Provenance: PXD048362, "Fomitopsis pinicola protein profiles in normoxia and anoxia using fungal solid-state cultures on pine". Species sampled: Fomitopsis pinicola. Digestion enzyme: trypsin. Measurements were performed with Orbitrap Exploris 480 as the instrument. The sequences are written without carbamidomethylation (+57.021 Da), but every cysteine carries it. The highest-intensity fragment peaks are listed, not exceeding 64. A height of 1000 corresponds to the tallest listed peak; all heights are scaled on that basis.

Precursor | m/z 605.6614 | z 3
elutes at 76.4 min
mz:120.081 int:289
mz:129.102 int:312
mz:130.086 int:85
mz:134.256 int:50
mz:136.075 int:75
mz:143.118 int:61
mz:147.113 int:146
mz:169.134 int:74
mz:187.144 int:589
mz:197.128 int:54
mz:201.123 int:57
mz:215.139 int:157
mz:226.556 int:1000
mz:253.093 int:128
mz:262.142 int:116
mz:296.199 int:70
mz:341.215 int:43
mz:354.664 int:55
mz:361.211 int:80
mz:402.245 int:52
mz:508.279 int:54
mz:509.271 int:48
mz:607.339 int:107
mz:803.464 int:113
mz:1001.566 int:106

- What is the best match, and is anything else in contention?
  TLSLFHDPTPVVFVDK
Confidence: 99%
Competing matches: none

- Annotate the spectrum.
  a2 at 187.144; y1-H2O at 129.102; Imm-F at 120.081; b2 at 215.139; y1 at 147.113; int. HD at 253.093; y2 at 262.142; y7 at 803.464; y5 at 607.339; y9 at 1001.566; y1-NH3 at 130.086; y3 at 361.211; int. PVV at 296.199; int. LS at 201.123; b2-H2O at 197.128; y4 at 508.279; y7²⁺ at 402.245

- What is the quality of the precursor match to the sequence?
  Since the calculated m/z is 605.6611, the error works out to +0.5 ppm.

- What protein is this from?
  Protein kinase domain-containing protein (FOMPIDRAFT_1116483, S8FPT0, Fomitopsis schrenkii), residues 264 to 279.